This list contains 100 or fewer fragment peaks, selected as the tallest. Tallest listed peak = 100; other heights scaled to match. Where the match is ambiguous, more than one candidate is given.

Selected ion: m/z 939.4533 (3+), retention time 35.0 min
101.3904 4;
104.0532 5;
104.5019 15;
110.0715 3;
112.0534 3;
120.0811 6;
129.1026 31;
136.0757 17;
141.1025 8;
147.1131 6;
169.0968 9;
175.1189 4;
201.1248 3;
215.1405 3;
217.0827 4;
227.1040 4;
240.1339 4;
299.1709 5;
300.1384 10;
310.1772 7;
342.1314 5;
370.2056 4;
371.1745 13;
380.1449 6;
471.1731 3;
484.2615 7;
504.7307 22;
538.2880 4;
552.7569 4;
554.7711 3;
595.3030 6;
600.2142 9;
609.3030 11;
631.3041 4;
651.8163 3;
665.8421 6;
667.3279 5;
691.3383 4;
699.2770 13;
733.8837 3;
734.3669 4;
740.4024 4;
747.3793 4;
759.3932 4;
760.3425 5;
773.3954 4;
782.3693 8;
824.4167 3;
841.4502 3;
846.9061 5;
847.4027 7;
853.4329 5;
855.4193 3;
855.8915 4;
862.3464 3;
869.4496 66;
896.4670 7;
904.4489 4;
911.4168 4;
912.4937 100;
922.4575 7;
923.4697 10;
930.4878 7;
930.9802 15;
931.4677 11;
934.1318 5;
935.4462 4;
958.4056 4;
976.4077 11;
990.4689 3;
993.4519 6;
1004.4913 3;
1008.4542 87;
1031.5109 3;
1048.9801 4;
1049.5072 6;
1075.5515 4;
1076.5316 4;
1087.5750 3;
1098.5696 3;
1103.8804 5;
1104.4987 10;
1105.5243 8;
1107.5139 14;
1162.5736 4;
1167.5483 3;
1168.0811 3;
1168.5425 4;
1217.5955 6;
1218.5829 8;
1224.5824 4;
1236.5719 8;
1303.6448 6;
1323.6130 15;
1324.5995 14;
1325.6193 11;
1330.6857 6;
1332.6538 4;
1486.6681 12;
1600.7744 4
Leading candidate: APMAIM(ox)ESEKIIYSEVPEDEEVYK (98%)
Modifications: oxidation on M6 | Elemental formula: C124H194N26O44S2 | Calculated mass: 2815.3184 Da | Mass error: +7.0 ppm | Matched intensity: 48% | Bond coverage: 20 of 23 | From protein: Heat shock protein Hsp20 (hsp20, Q6LZE5) | Residues: 91-114 | Protein's organism: Methanococcus maripaludis | Neutral mass: 2815.338 Da
Identified fragments:
104.0532 → Imm-M
129.1026 → y(1)-H2O
136.0757 → Imm-Y
141.1025 → a(2)
147.1131 → y(1)
169.0968 → b(2)
217.0827 → ES internal
227.1040 → PE internal
300.1384 → b(3)
310.1772 → y(2)
342.1314 → PED internal
371.1745 → b(4)
380.1449 → YSE internal
471.1731 → PEDE internal
484.2615 → b(5)
504.7307 → y(8)++
538.2880 → y(4)
552.7569 → b(10)++
600.2142 → PEDEE internal
609.3030 → b(11)++
631.3041 → b(6)
665.8421 → b(12)++
667.3279 → y(5)
747.3793 → b(13)++
760.3425 → b(7)
782.3693 → y(6)
846.9061 → b(15)-NH3++
847.4027 → b(15)-NH3++ isotope
855.4193 → b(15)++
911.4168 → y(7)
958.4056 → b(9)-H2O
976.4077 → b(9)
1008.4542 → y(8)
1104.4987 → b(10)
1107.5139 → y(9)
1217.5955 → b(11)
1236.5719 → y(10)
1323.6130 → y(11)
1324.5995 → y(22)++
1330.6857 → b(12)
1486.6681 → y(12)

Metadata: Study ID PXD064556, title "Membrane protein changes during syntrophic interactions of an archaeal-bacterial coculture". The study covers Nitratidesulfovibrio vulgaris str. Hildenborough and Methanococcus maripaludis S2. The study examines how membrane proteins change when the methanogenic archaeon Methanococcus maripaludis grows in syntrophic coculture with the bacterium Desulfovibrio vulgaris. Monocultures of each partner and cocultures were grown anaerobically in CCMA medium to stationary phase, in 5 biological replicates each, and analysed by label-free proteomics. Conditions of this sample: treatment: monoculture; material: whole cells; medium: CCMA medium, anaerobic, 37 °C; time: stationary phase. The protease used was trypsin. Fragmentation was carried out by HCD, with Orbitrap Exploris 480 as the instrument.